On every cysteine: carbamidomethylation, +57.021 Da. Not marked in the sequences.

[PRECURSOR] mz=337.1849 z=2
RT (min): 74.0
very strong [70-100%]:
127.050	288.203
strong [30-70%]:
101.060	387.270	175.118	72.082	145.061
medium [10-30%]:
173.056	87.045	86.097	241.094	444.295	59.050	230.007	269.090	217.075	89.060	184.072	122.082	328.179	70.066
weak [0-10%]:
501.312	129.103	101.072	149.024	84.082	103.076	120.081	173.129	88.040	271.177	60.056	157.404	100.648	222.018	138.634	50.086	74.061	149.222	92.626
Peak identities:
m/z 175.118: y1 +R
m/z 288.203: y2 +L
m/z 387.270: y3 +V
m/z 444.295: y4 +G
m/z 501.312: y5 +G
m/z 173.056: b2 +GD
m/z 271.177: y2-NH3
m/z 269.090: b4-H2O
m/z 145.061: a2
m/z 328.179: p-H2O++
m/z 72.082: Imm-V
m/z 86.097: Imm-L/I
m/z 88.040: Imm-D
Call: GDGGVLR 0.98
Modifications: none
Molecular formula: C27H48N10O10
Share of listed intensity explained: 47%
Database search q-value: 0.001
Source protein: Fumarate reductase flavoprotein subunit (frdA, O06913)
Location: 274-280
Precursor neutral mass: 672.355 Da

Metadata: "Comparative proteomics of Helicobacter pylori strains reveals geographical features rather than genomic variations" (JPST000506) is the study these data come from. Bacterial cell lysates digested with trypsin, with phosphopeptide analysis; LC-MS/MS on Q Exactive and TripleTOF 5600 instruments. Sample details: organism: Helicobacter pylori. The enzyme used for digestion was trypsin.